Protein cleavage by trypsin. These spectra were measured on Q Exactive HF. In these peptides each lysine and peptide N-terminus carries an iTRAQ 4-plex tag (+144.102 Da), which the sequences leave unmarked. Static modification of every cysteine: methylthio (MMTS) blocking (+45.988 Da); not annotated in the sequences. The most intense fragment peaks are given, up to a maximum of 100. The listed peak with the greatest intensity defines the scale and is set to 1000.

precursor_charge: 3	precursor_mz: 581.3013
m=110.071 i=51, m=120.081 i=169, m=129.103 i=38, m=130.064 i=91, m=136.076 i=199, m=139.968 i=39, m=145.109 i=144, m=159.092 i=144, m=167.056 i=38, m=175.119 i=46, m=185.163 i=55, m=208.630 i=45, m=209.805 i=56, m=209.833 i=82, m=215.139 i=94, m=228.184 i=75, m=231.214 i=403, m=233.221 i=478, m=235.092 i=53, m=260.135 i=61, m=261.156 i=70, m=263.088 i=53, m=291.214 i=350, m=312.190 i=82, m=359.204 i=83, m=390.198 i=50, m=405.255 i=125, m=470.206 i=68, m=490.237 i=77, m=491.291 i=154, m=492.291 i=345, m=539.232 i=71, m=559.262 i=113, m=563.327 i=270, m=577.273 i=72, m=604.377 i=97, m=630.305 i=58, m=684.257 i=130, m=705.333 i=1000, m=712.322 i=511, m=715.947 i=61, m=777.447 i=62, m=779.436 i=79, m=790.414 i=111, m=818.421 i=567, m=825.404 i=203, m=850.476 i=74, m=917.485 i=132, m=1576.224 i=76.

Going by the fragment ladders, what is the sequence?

Precursor m/z 581.3013, charge 3+, neutral mass 1740.882 Da.

The y-ion series, read from the C-terminus, with a start of 19.018 (water plus a proton):
y1 291.214: +272.196 = K(+144.10)
y2 405.255: +114.041 = N
y3 492.291: +87.036 = S
y4 563.327: +71.036 = A
y5 712.322: +148.995 = C(+45.99)
y6 825.404: +113.082 = L/I
Going from the last y ion to the whole peptide (MH+): 916.49 = an open gap

b series, read from the N-terminus, starting from a proton (1.007):
b1 260.135: +259.128 = D with the terminal +144.10
b2 359.204: +99.069 = V
b3 490.237: +131.033 = M
b4 577.273: +87.036 = S
b? 705.333: +128.060 = a gap consistent with Q, or A + G
b? 818.421: +113.088 = L/I
b? 917.485: +99.064 = V

That gives DVMS(128.060 Da)LVLCASNK; these steps do not settle the rest. L stands for leucine or isoleucine, which have the same mass.

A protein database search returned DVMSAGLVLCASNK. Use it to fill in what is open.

128.060 Da is AG, whose residues add up to 128.059.
Peptide mass: 1740.882 Da (calculated).

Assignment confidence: confident
Annotation: intact tag = 145.109, int(LC-CO) = 235.092, b1 = 260.135, int(LC) = 263.088, y1 = 291.214, b2 = 359.204, y2 = 405.255, b3 = 490.237, y3 = 492.291, b4-H2O = 559.262, y4 = 563.327, b4 = 577.273, b5-H2O = 630.305, b6 = 705.333, y5 = 712.322, b7 = 818.421, y6 = 825.404, b8 = 917.485